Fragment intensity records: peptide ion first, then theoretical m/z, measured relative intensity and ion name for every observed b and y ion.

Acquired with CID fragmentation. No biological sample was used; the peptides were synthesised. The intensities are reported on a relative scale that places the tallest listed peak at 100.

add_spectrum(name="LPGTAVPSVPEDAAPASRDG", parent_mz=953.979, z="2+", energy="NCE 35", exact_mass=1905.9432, ms2=[
    (440.250, 2, "b(5)"),
    (494.720, 2, "y(10)++"),
    (539.319, 16, "b(6)"),
    (602.289, 11, "y(6)"),
    (673.326, 3, "y(7)"),
    (684.823, 4, "y(14)++"),
    (723.404, 2, "b(8)"),
    (734.357, 2, "y(15)++"),
    (744.363, 13, "y(8)"),
    (822.472, 14, "b(9)"),
    (848.910, 1, "y(18)++"),
    (859.390, 3, "y(9)"),
    (897.437, 6, "y(19)++"),
    (916.463, 6, "b(19)++"),
    (1085.486, 44, "y(11)"),
    (1163.594, 6, "b(12)"),
    (1184.554, 3, "y(12)"),
    (1234.631, 1, "b(13)"),
    (1271.586, 3, "y(13)"),
    (1305.668, 6, "b(14)"),
    (1368.639, 100, "y(14)"),
    (1467.707, 7, "y(15)"),
    (1538.745, 2, "y(16)"),
    (1696.814, 1, "y(18)")
])

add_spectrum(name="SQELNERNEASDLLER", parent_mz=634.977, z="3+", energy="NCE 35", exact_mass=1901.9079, ms2=[
    (216.098, 6, "b(2)"),
    (304.162, 2, "y(2)"),
    (345.140, 4, "b(3)"),
    (417.246, 6, "y(3)"),
    (458.225, 3, "b(4)"),
    (486.231, 2, "b(8)++"),
    (523.759, 2, "y(9)++"),
    (530.330, 7, "y(4)"),
    (550.752, 8, "b(9)++"),
    (572.267, 3, "b(5)"),
    (586.271, 17, "b(10)++"),
    (601.810, 10, "y(10)++"),
    (645.357, 6, "y(5)"),
    (666.331, 9, "y(11)++"),
    (687.300, 7, "b(12)++"),
    (701.310, 2, "b(6)"),
    (723.353, 22, "y(12)++"),
    (732.389, 20, "y(6)"),
    (743.842, 3, "b(13)++"),
    (779.895, 29, "y(13)++"),
    (800.384, 3, "b(14)++"),
    (803.426, 15, "y(7)"),
    (844.416, 100, "y(14)++"),
    (857.411, 2, "b(7)"),
    (932.468, 1, "y(8)")
])

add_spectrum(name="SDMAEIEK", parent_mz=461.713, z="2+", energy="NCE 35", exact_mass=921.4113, ms2=[
    (147.113, 3, "y(1)"),
    (203.066, 8, "b(2)"),
    (259.645, 2, "y(4)++"),
    (276.155, 5, "y(2)"),
    (334.107, 15, "b(3)"),
    (360.683, 4, "y(6)++"),
    (389.239, 12, "y(3)"),
    (405.144, 6, "b(4)"),
    (418.197, 13, "y(7)++"),
    (518.282, 28, "y(4)"),
    (534.186, 3, "b(5)"),
    (589.319, 100, "y(5)"),
    (647.271, 5, "b(6)"),
    (720.360, 17, "y(6)"),
    (776.313, 5, "b(7)"),
    (835.387, 8, "y(7)")
])

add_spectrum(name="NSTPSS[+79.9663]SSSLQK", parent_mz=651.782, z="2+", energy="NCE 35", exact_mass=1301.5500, ms2=[
    (202.082, 11, "b(2)"),
    (275.171, 6, "y(2)"),
    (303.130, 9, "b(3)"),
    (388.255, 5, "y(3)"),
    (452.195, 5, "y(8)++"),
    (475.287, 8, "y(4)"),
    (487.215, 1, "b(5)"),
    (500.721, 45, "y(9)++"),
    (551.245, 47, "y(10)++"),
    (562.320, 7, "y(5)"),
    (594.761, 22, "y(11)++"),
    (816.350, 5, "y(7)"),
    (903.382, 6, "y(8)"),
    (1000.435, 100, "y(9)"),
    (1028.393, 1, "b(10)"),
    (1101.482, 14, "y(10)"),
    (1156.452, 2, "b(11)")
])

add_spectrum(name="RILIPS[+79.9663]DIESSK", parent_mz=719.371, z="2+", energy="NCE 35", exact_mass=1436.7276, ms2=[
    (234.145, 3, "y(2)"),
    (270.192, 3, "b(2)"),
    (321.177, 9, "y(3)"),
    (383.277, 6, "b(3)"),
    (423.168, 3, "y(7)++"),
    (438.223, 5, "b(7)++"),
    (450.219, 9, "y(4)"),
    (471.694, 1, "y(8)++"),
    (494.765, 1, "b(8)++"),
    (496.361, 100, "b(4)"),
    (528.236, 2, "y(9)++"),
    (559.286, 1, "b(9)++"),
    (563.304, 26, "y(5)"),
    (584.779, 14, "y(10)++"),
    (593.413, 4, "b(5)"),
    (602.802, 6, "b(10)++"),
    (641.321, 4, "y(11)++"),
    (646.318, 8, "b(11)++"),
    (678.330, 14, "y(6)"),
    (760.412, 4, "b(6)"),
    (845.329, 15, "y(7)"),
    (875.439, 6, "b(7)"),
    (942.382, 42, "y(8)"),
    (988.523, 5, "b(8)"),
    (1055.466, 3, "y(9)"),
    (1117.565, 4, "b(9)"),
    (1168.550, 1, "y(10)"),
    (1204.597, 2, "b(10)"),
    (1281.634, 2, "y(11)"),
    (1291.629, 10, "b(11)")
])

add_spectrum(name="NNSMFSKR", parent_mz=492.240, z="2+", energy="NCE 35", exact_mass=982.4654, ms2=[
    (175.119, 23, "y(1)"),
    (229.093, 36, "b(2)"),
    (303.214, 7, "y(2)"),
    (316.125, 16, "b(3)"),
    (334.681, 11, "y(5)++"),
    (378.197, 23, "y(6)++"),
    (390.246, 27, "y(3)"),
    (405.184, 5, "b(7)++"),
    (435.219, 70, "y(7)++"),
    (447.166, 9, "b(4)"),
    (537.314, 57, "y(4)"),
    (594.234, 7, "b(5)"),
    (668.355, 59, "y(5)"),
    (681.266, 2, "b(6)"),
    (755.387, 100, "y(6)"),
    (809.361, 9, "b(7)"),
    (869.430, 5, "y(7)")
])

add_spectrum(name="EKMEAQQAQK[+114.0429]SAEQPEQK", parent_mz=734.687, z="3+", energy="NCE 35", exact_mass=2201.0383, ms2=[
    (258.145, 8, "b(2)"),
    (275.171, 7, "y(2)"),
    (389.185, 5, "b(3)"),
    (404.214, 1, "y(3)"),
    (415.206, 1, "y(7)++"),
    (423.195, 1, "b(7)++"),
    (458.713, 3, "b(8)++"),
    (501.267, 100, "y(4)"),
    (518.228, 7, "b(4)"),
    (522.743, 3, "b(9)++"),
    (579.791, 31, "y(9)++"),
    (589.265, 5, "b(5)"),
    (629.325, 17, "y(5)"),
    (643.812, 33, "b(10)++"),
    (679.339, 32, "y(11)++"),
    (687.328, 11, "b(11)++"),
    (717.324, 24, "b(6)"),
    (722.846, 75, "b(12)++"),
    (743.368, 3, "y(12)++"),
    (758.368, 36, "y(6)"),
    (787.367, 19, "b(13)++"),
    (807.398, 10, "y(13)++"),
    (829.405, 38, "y(7)"),
    (842.916, 60, "y(14)++"),
    (845.382, 8, "b(7)"),
    (851.397, 22, "b(14)++"),
    (899.923, 13, "b(15)++"),
    (907.437, 11, "y(15)++"),
    (916.419, 70, "b(8)"),
    (964.444, 25, "b(16)++"),
    (972.958, 74, "y(16)++"),
    (1028.474, 13, "b(17)++"),
    (1044.478, 15, "b(9)"),
    (1158.575, 10, "y(9)"),
    (1286.616, 2, "b(10)"),
    (1357.671, 1, "y(11)"),
    (1444.685, 3, "b(12)")
])

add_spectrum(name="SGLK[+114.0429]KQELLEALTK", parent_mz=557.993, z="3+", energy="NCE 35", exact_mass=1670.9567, ms2=[
    (216.644, 10, "y(4)++"),
    (248.160, 8, "y(2)"),
    (258.145, 8, "b(3)"),
    (314.692, 2, "b(5)++"),
    (337.708, 2, "y(6)++"),
    (361.245, 8, "y(3)"),
    (378.722, 11, "b(6)++"),
    (394.250, 3, "y(7)++"),
    (432.282, 25, "y(4)"),
    (443.243, 31, "b(7)++"),
    (458.771, 3, "y(8)++"),
    (499.785, 58, "b(8)++"),
    (500.283, 40, "b(4)"),
    (561.324, 5, "y(5)"),
    (586.848, 26, "y(10)++"),
    (620.848, 7, "b(10)++"),
    (628.378, 14, "b(5)"),
    (656.367, 23, "b(11)++"),
    (674.408, 100, "y(6)"),
    (707.917, 65, "y(11)++"),
    (712.909, 16, "b(12)++"),
    (756.436, 9, "b(6)"),
    (763.433, 15, "b(13)++"),
    (764.459, 11, "y(12)++"),
    (787.492, 39, "y(7)"),
    (792.970, 3, "y(13)++"),
    (885.479, 7, "b(7)"),
    (916.535, 15, "y(8)"),
    (998.563, 4, "b(8)"),
    (1044.594, 2, "y(9)"),
    (1311.727, 2, "b(11)")
])